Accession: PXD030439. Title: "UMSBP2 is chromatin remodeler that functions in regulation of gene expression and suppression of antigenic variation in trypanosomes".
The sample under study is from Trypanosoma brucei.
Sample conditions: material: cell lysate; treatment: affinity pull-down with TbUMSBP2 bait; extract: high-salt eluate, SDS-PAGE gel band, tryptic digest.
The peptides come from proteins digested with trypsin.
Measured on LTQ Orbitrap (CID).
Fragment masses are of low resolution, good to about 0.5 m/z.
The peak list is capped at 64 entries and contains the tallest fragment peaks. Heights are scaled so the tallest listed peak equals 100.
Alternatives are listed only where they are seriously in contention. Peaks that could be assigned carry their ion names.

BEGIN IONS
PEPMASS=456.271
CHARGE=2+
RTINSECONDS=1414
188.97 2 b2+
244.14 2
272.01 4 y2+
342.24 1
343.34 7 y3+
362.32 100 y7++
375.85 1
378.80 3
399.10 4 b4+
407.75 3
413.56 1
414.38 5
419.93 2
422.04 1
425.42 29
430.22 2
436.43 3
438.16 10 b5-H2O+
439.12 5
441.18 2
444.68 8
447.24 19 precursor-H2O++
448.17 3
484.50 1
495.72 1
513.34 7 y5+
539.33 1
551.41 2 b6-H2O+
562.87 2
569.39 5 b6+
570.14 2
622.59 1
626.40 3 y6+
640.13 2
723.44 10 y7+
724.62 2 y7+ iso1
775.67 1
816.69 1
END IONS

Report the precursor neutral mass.
That works out to 910.527 Da: (m/z − 1.00728) × 2.

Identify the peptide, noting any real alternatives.
TSPIGLAPR
P(correct): 0.99